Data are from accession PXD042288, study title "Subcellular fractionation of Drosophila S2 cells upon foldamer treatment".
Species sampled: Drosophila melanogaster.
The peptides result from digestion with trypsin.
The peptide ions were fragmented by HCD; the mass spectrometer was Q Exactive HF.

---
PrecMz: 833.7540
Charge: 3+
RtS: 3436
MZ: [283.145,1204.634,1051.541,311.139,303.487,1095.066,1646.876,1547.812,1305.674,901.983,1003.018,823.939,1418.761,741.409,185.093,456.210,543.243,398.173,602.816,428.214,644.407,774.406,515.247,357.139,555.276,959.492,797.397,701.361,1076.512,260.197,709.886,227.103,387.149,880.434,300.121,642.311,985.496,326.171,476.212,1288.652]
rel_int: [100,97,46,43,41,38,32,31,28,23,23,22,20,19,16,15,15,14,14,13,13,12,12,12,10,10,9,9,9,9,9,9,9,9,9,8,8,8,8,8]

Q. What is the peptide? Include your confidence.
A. FYSPSDGVVELTPSNFDREVLK - 99%

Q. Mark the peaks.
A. a2 at 283.15 | y10 at 1204.63 | y19^2+ at 1051.54 | b2 at 311.14 | y20^2+ at 1095.07 | y14 at 1646.88 | y13 at 1547.81 | y11 at 1305.67 | y16^2+ at 901.98 | y18^2+ at 1003.02 | y14^2+ at 823.94 | y12 at 1418.76 | int. SP at 185.09 | int. PSDGV at 456.21 | b3 at 398.17 | y10^2+ at 602.82 | y5 at 644.41 | y13^2+ at 774.41 | int. PSDG at 357.14 | int. PSDGVV at 555.28 | y17^2+ at 959.49 | y19^3+ at 701.36 | y2 at 260.20 | y12^2+ at 709.89 | int. SPSD at 387.15 | int. PSD at 300.12 | y11-17 at 1288.65